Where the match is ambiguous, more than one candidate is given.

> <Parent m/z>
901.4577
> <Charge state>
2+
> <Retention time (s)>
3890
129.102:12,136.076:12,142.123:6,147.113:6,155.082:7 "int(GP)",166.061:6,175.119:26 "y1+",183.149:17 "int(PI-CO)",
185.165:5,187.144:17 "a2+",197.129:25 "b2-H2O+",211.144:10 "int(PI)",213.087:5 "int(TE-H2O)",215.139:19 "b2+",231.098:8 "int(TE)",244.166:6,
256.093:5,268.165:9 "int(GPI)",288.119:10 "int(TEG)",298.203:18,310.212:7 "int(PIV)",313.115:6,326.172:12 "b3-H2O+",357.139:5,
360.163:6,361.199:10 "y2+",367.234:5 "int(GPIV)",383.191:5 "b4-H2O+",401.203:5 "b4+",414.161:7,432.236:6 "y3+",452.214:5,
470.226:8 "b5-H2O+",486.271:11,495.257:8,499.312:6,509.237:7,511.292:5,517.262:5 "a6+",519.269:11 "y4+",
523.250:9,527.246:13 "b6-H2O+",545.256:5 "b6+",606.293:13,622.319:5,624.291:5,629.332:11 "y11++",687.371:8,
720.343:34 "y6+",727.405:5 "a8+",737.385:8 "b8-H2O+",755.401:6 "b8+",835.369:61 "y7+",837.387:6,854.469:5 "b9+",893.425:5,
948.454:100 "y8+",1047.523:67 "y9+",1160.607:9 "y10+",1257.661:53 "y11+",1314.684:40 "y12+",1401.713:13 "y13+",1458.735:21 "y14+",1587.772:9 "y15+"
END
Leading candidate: LTEGSGPIVIDNSSAWR (firm, 99%)
Share of listed intensity explained: 78% | Cleavages seen: 14 of 16 | From protein: aspartate-semialdehyde dehydrogenase (Esi_0002_0158, D7FQ51) | Position in protein: 88-104 | Taxon: Ectocarpus siliculosus

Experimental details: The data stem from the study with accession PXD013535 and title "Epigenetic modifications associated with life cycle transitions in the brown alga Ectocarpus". This sample is of Ectocarpus siliculosus origin. Experimental condition: strain: Ec32; material: histones from isolated nuclei; extract: acid-extracted histones, SDS-PAGE gel band, protease digest. Protein digestion was performed with trypsin. Acquisition: HCD on Q Exactive HF-X.